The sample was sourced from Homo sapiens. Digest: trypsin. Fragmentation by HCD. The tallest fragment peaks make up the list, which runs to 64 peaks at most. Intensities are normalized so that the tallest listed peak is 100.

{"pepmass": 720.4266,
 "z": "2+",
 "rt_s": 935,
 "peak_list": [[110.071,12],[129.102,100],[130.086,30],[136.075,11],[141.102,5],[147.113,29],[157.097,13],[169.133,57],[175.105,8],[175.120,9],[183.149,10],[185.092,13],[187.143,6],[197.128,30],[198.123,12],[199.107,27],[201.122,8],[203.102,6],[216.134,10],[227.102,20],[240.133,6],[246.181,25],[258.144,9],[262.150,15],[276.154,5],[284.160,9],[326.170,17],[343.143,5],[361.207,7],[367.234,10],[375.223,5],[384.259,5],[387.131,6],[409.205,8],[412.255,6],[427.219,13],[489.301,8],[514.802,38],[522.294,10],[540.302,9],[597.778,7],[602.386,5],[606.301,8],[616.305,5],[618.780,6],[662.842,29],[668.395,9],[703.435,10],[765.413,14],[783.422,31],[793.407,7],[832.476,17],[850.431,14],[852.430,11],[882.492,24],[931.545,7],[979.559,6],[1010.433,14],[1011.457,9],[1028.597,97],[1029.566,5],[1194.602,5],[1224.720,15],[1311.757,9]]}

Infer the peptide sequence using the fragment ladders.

The 2+ precursor ion, m/z 720.4266, has neutral mass 1438.839 Da.

From the C-terminus, the y series, with water plus one proton (19.018) as its origin:
y1 147.113: +128.095 = K
y2 246.181: +99.068 = V
y3 361.207: +115.026 = D
y4 489.301: +128.094 = K
y5 602.386: +113.085 = L/I
y6 703.435: +101.049 = T
y7 832.476: +129.041 = E
y8 931.545: +99.069 = V
y9 1028.597: +97.052 = P
y11 1224.720: +196.123 = a gap, perhaps P + V
y12 1311.757: +87.037 = S
Step from the final y ion to the whole peptide (MH+): 128.09 = K

b series (read from the N-terminus; start 1.007, a proton):
b2 216.134: +215.127 = a gap, perhaps K + S
b4 412.255: +196.121 = a gap, perhaps P + V

That gives KS{196.121}PVETLKDVK; these steps do not settle the rest. Any L could be I.

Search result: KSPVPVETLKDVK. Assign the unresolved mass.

PV weighs 196.121, for the gap of 196.121.
The whole peptide comes to 1438.840 Da, against 1438.839 measured.

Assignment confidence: 99%
Annotated peaks: 129.102 = y1-H2O | 130.086 = y1-NH3 | 147.113 = y1 | 198.123 = b2-H2O | 199.107 = b2-NH3 | 216.134 = b2 | 246.181 = y2 | 284.160 = int. SPV | 326.170 = int. PVE | 361.207 = y3 | 384.259 = a4 | 412.255 = b4 | 427.219 = int. PVET | 489.301 = y4 | 514.802 = y9^2 | 522.294 = int. PVPVE | 540.302 = int. PVETL | 602.386 = y5 | 668.395 = int. PVETLK | 703.435 = y6 | 832.476 = y7 | 931.545 = y8 | 1028.597 = y9 | 1224.720 = y11 | 1311.757 = y12